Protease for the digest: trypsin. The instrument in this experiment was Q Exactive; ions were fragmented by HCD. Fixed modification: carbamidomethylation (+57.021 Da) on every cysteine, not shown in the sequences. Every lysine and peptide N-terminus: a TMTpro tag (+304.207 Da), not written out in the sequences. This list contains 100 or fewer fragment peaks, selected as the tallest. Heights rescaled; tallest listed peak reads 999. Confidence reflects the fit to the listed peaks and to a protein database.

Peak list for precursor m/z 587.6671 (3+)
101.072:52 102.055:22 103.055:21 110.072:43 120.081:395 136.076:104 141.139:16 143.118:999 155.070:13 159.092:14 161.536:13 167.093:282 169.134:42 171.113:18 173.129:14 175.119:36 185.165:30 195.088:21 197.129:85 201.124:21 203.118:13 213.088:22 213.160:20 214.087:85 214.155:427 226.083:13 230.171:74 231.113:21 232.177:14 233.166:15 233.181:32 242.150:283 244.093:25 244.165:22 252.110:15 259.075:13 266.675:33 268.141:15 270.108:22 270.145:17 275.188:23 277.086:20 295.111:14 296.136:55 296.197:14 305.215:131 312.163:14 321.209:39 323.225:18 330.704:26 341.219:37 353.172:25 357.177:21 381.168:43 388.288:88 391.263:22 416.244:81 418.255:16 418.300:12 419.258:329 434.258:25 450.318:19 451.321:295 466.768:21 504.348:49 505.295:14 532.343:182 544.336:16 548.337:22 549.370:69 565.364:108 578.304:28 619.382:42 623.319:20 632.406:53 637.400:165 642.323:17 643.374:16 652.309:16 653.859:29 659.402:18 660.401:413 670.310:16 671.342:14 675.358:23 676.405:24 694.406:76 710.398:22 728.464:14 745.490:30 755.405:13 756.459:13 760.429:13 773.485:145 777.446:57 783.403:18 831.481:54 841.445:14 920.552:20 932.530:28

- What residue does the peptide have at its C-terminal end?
  Lysine [K].

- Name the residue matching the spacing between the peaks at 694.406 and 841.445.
  Observed difference: 147.039. Matching residue: methionine (M) with oxidation. Residue mass: 147.035.

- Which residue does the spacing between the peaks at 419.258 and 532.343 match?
  The gap is 113.085, which matches leucine or isoleucine (L/I), residue mass 113.084.

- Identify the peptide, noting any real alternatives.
  NLQLFM[Oxidation]ENK (confident)

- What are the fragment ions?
    451.321 y1+
  565.364 y2+
  694.406 y3+
  841.445 y4+
  419.258 b1+
  532.343 b2+
  660.401 b3+
  773.485 b4+
  920.552 b5+
  548.337 y2-NH3+
  777.446 y4-CH4SO+
  643.374 b3-NH3+
  756.459 b4-NH3+
  391.263 a1+
  504.348 a2+
  632.406 a3+
  745.490 a4+
  101.072 Imm-Q
  102.055 Imm-E
  120.081 Imm-F
  305.215 whole tag

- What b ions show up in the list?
  b1, b2, b3, b4 and b5.

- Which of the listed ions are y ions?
  y1, y2, y3 and y4.

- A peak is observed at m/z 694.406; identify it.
  The signal at m/z 694.406 is annotated y3+: the last 3 residues (ENK), charge 1+.

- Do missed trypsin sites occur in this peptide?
  Missed cleavages: none.